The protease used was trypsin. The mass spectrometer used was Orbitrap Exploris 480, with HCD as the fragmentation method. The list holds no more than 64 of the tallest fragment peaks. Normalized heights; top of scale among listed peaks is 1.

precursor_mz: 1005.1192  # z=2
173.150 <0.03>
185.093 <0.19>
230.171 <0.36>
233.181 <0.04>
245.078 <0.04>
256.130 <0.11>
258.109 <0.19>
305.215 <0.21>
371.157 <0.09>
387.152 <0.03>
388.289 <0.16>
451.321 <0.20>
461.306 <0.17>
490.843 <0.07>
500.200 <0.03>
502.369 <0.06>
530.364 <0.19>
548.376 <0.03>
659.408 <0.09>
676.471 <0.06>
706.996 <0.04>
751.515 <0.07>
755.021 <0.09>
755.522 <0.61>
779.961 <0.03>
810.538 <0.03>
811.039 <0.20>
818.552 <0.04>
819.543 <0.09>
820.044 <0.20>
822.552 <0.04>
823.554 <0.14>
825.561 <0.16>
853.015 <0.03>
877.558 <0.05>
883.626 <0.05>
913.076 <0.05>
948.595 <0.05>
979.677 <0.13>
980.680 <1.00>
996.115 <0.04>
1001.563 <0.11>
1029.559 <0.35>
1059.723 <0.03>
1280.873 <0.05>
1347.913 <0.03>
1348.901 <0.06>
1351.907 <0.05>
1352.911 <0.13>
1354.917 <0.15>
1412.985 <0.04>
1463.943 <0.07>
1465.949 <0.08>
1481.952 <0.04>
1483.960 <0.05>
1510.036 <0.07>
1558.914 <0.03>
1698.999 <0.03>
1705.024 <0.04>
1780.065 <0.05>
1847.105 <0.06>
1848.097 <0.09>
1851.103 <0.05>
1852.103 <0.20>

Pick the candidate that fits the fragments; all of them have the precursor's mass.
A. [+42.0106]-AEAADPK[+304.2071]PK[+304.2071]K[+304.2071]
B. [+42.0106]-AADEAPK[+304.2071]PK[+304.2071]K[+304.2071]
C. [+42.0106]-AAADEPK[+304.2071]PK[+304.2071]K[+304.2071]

C, which is [+42.0106]-AAADEPK[+304.2071]PK[+304.2071]K[+304.2071].

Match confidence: almost certain
Peak identities: 185.09 [b2], 245.08 [internal-DE], 256.13 [b3], 258.11 [internal-AAD], 305.22 [intact tag], 371.16 [b4], 387.15 [internal-AADE], 451.32 [y1], 500.20 [b5], 502.37 [internal-PK[+304.2071]-CO], 530.36 [internal-PK[+304.2071]], 659.41 [internal-EPK[+304.2071]], 755.52 [y5 2+], 779.96 [b9 2+], 811.04 [y6-H2O 2+], 820.04 [y6 2+], 877.56 [y7 2+], 883.63 [y2], 913.08 [y8 2+], 948.60 [y9 2+], 980.68 [y3], 996.12 [parent-H2O 2+], 1001.56 [a7], 1029.56 [b7], 1059.72 [internal-PK[+304.2071]PK[+304.2071]], 1412.99 [y4], 1510.04 [y5], 1558.91 [b9]